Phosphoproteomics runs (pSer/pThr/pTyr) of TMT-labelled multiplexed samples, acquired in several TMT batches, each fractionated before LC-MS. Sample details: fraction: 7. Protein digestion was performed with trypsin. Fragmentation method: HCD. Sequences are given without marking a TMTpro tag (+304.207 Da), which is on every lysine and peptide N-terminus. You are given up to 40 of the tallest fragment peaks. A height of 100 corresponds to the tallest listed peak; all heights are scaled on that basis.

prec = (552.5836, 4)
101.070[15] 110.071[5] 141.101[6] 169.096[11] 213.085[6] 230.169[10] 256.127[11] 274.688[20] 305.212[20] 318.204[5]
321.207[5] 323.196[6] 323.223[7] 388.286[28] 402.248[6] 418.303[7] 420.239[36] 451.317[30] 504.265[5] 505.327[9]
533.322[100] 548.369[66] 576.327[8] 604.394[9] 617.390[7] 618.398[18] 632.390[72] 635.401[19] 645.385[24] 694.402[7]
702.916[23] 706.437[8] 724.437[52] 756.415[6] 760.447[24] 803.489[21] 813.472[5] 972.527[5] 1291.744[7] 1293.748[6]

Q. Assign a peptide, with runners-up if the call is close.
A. DLVQPDKPASPK
ID confidence: secure, 99%

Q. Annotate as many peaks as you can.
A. [(101.070, "immonium Q"), (141.101, "internal PA-CO"), (169.096, "internal PA"), (213.085, "internal PD"), (256.127, "internal PAS"), (274.688, "y2 2+"), (305.212, "intact tag"), (318.204, "y3 2+"), (402.248, "y5 2+"), (420.239, "b1"), (451.317, "y1"), (505.327, "a2"), (533.322, "b2"), (548.369, "y2"), (604.394, "a3"), (617.390, "y3-H2O"), (618.398, "y6 2+"), (632.390, "b3"), (635.401, "y3"), (645.385, "internal PDK"), (694.402, "b7-NH3 2+"), (702.916, "b7 2+"), (706.437, "y4"), (724.437, "y8 2+"), (760.447, "b4"), (803.489, "y5"), (813.472, "internal PDKPA"), (972.527, "b6")]

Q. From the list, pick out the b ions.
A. b1, b2, b3, b4, b6 and b7.

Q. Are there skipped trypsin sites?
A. The peptide contains none.

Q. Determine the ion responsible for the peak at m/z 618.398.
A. That peak, m/z 618.398, is y6 2+: the last 6 residues (KPASPK), charge 2+.